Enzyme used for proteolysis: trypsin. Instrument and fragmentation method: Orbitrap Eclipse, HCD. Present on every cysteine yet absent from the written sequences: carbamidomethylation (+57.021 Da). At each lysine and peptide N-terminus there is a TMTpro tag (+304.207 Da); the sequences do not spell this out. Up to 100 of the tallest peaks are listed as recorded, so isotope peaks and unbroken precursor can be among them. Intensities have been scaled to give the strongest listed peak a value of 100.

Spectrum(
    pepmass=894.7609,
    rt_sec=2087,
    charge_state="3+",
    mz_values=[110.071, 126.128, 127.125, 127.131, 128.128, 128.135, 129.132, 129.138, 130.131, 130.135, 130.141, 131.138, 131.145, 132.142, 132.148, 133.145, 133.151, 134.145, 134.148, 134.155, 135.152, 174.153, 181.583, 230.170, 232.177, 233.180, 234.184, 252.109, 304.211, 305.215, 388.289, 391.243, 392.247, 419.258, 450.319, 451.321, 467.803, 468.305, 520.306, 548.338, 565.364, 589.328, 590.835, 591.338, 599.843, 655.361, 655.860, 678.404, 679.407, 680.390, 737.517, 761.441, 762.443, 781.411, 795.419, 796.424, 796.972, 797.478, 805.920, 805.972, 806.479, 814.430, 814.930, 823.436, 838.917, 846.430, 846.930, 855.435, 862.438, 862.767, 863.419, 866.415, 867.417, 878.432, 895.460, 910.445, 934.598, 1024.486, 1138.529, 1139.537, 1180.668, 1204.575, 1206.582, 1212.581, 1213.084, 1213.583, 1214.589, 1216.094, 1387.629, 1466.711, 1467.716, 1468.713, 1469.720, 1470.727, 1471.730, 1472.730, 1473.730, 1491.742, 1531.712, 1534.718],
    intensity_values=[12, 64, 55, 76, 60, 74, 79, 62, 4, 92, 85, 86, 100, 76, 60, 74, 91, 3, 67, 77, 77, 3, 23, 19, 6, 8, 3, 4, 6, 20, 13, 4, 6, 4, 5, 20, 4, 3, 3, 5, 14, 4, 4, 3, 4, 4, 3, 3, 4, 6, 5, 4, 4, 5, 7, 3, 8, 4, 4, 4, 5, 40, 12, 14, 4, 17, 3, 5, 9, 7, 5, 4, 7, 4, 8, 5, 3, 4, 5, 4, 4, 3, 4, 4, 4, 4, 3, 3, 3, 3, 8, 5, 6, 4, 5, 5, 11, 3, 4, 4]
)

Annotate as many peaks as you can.
imm H 110.071
reporter 126.128
reporter 127.125
reporter 127.131
reporter 128.128
reporter 128.135
reporter 129.132
reporter 129.138
reporter 130.131
reporter 130.135
reporter 130.141
reporter 131.138
reporter 131.145
reporter 132.142
reporter 132.148
reporter 133.145
reporter 133.151
reporter 134.145
reporter 134.148
reporter 134.155
reporter 135.152
intact tag 305.215
y1 451.321
b3-H3PO4 2+ 467.803
b3-H3PO4 2+ M+1 468.305
y2-NH3 548.338
y2 565.364
b5-H3PO4 2+ 590.835
b5-H3PO4 2+ M+1 591.338
b6-H3PO4 2+ 655.361
b6-H3PO4 2+ M+1 655.860
y3 680.390
b1 737.517
y4 795.419
y4 M+1 796.424
y5 910.445
b3-H3PO4 934.598
y6 1024.486
y7 1138.529
y7 M+1 1139.537
b5-H3PO4 1180.668

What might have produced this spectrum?
KNT(+79.97)MDEHNNDDDNK, 99%